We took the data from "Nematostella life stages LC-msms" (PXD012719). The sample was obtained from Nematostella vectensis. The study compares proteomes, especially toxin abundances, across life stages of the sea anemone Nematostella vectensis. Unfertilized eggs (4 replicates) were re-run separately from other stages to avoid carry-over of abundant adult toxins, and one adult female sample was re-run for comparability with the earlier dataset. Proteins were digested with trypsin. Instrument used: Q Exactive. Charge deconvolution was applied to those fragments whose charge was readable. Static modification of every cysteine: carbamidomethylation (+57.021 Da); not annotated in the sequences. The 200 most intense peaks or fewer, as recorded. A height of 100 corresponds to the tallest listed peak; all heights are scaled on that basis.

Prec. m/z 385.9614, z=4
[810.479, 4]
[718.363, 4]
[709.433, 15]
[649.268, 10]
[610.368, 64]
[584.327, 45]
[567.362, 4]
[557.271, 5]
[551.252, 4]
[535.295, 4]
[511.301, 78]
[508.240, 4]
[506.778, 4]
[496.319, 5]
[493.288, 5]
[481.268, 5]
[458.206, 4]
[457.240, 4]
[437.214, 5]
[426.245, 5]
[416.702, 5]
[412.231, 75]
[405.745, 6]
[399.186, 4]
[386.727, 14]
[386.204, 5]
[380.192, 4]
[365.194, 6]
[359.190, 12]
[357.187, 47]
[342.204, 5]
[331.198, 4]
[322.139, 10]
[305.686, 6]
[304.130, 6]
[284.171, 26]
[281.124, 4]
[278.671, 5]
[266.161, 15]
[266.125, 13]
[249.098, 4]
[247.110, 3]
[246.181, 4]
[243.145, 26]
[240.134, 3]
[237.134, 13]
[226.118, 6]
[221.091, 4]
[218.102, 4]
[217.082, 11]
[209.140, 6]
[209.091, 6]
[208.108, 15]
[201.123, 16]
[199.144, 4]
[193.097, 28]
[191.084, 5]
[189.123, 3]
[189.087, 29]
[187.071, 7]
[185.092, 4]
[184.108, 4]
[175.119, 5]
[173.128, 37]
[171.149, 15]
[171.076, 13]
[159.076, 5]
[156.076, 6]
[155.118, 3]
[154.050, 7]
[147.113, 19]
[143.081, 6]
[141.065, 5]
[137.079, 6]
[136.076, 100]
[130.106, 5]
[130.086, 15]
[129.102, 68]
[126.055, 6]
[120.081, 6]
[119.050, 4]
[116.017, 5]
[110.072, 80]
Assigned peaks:
ion	m/z
imm(H)	110.07
y1-H2O	129.10
y1-NH3	130.09
y1-H2O isotope	130.11
imm(Y)	136.08
imm(Y) isotope	137.08
y1	147.11
internal VV-CO	171.15
internal TV-CO	173.13
internal GY-CO	193.10
internal VV	199.14
internal TV	201.12
internal GY	221.09
b2-NH3	226.12
b2	243.15
internal GAH	266.13
y2-H2O	266.16
y2	284.17
internal GYT-H2O	304.13
y6++	305.69
internal GYT	322.14
b3	357.19
internal VGAH	365.19
y8++	405.75
y4	412.23
b8++	416.70
b4-NH3	437.21
y10-H2O++	506.78
y5	511.30
y11-H2O++	535.30
b6-NH3	551.25
y6	610.37
y7	709.43
y8	810.48
Ranked matches:
1. NKNPGGYTVVVGAHK (99%)
Mods: none
Theoretical neutral mass: 1539.8158 Da
Precursor mass error: +0.5 ppm
Intensity explained: 70%
Bond coverage: 9 of 14
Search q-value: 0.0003
Source protein: Peptidase S1 domain-containing protein (NEMVEDRAFT_v1g25219, A7RW61)
Location: 49-63
Species: Nematostella vectensis
Precursor neutral mass: 1539.816 Da
Residues the ladder does not order: N1-K2, P4-Y7, G12-A13